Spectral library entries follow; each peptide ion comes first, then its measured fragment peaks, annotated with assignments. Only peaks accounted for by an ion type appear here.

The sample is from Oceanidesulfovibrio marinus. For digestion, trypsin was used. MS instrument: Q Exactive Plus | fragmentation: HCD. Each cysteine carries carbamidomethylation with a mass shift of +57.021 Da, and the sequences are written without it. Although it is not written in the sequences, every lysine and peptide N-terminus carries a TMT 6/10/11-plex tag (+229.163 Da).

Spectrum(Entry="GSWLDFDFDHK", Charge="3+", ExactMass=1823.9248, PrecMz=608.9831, data=[(110.071, 35.5, "immonium H"), (120.081, 100.0, "immonium F"), (230.169, 41.9, "cleaved tag"), (257.170, 54.3, "y2++"), (314.683, 16.6, "y3++"), (376.274, 64.3, "y1"), (388.217, 29.1, "y4++"), (513.333, 39.5, "y2"), (519.266, 11.3, "y6++"), (560.302, 21.3, "b3"), (628.362, 16.4, "y3"), (673.385, 14.3, "b4"), (788.412, 44.3, "b5"), (1050.504, 23.6, "b7")])
Certainty: 99%

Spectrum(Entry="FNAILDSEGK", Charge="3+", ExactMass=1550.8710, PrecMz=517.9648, data=[(102.055, 8.2, "immonium E"), (120.081, 13.0, "immonium F"), (175.071, 3.9, "int. DS-CO"), (185.055, 3.3, "int. DS-H2O"), (189.087, 7.1, "int. SE-CO"), (199.071, 7.2, "int. SE-H2O"), (201.123, 3.9, "int. LD-CO"), (203.066, 6.5, "int. DS"), (217.081, 8.1, "int. SE"), (217.151, 2.2, "y2++"), (229.118, 15.3, "int. LD"), (230.170, 12.3, "cleaved tag"), (272.668, 4.7, "y3-H2O++"), (298.139, 6.6, "int. LDS-H2O"), (316.150, 2.2, "int. LDS"), (316.182, 1.6, "y4-H2O++"), (325.187, 1.8, "y4++"), (342.201, 1.7, "int. ILD"), (349.243, 1.3, "a1"), (373.697, 3.0, "y5-H2O++"), (376.275, 17.3, "y1"), (377.238, 7.4, "b1"), (433.297, 100.0, "y2"), (491.281, 19.6, "b2"), (534.323, 11.1, "a3"), (544.328, 5.1, "y3-H2O"), (562.316, 82.5, "b3"), (631.360, 3.0, "y4-H2O"), (647.407, 6.9, "a4"), (649.371, 21.9, "y4"), (658.377, 1.2, "b4-NH3"), (675.402, 59.0, "b4"), (746.386, 7.2, "y5-H2O"), (764.397, 18.9, "y5"), (788.488, 9.3, "b5"), (859.470, 2.9, "y6-H2O"), (877.483, 6.4, "y6"), (903.514, 11.0, "b6"), (972.535, 2.9, "b7-H2O")])
Certainty: 99%